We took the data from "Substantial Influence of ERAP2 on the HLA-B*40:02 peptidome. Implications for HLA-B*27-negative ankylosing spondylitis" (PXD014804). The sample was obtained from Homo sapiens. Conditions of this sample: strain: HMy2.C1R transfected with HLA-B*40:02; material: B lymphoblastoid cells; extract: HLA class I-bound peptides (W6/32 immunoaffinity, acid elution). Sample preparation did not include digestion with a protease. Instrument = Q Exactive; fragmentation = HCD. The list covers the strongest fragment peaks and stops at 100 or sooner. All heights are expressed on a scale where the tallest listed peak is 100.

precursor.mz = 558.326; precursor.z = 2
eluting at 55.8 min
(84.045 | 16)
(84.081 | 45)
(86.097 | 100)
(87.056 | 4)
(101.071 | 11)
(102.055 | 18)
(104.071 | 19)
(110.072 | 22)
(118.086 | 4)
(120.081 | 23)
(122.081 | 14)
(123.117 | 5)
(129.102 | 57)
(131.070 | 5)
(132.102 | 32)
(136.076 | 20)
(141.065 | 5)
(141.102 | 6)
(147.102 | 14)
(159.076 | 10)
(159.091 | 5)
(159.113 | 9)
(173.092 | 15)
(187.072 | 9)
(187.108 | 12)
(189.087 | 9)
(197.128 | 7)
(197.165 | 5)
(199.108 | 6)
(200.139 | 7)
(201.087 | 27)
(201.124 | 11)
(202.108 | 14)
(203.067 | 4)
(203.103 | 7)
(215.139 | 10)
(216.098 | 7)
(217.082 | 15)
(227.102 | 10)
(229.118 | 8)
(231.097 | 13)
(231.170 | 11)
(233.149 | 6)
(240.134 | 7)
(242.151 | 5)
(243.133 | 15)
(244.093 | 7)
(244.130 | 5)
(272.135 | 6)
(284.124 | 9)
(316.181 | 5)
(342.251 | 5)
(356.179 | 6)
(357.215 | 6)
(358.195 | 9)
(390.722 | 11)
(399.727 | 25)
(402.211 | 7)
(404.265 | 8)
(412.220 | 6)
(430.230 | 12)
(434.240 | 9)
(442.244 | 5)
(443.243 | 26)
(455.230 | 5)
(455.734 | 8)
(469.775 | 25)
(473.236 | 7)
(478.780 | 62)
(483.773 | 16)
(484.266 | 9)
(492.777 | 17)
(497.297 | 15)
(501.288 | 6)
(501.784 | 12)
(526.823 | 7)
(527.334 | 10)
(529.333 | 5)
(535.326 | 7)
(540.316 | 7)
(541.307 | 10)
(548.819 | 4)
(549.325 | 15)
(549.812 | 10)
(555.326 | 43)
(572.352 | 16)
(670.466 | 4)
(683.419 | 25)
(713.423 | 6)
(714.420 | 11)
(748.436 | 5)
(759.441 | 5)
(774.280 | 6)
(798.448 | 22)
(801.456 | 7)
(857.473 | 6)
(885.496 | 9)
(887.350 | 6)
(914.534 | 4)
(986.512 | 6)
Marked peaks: 84.08 -> imm K-NH3; 86.10 -> imm L/I; 132.10 -> y1; 231.17 -> y2; 272.14 -> b2; 357.22 -> y7-H2O(2+); 390.72 -> b7-H2O(2+); 399.73 -> b7(2+); 430.23 -> int. KDSV; 434.24 -> b8-H2O(2+); 442.24 -> b4; 443.24 -> b8(2+); 483.77 -> b9-H2O(2+); 484.27 -> b9-NH3(2+); 492.78 -> b9(2+); 527.33 -> a5; 549.33 -> p-H2O(2+); 549.81 -> p-NH3(2+); 555.33 -> b5; 683.42 -> b6; 713.42 -> y7-H2O; 798.45 -> b7
Sequences that fit:
#1 RDLGLKDSVL, 99%
Mods: none
Chemical formula: C48H86N14O16
Theoretical neutral mass: 1114.6346 Da
Explained intensity: 36%
Backbone bonds with an ion: 7 of 9
Protein: eEF1A lysine and N-terminal methyltransferase (METTL13, Q8N6R0)
Protein positions: 618-627
Organism: Homo sapiens
Neutral mass: 1114.637 Da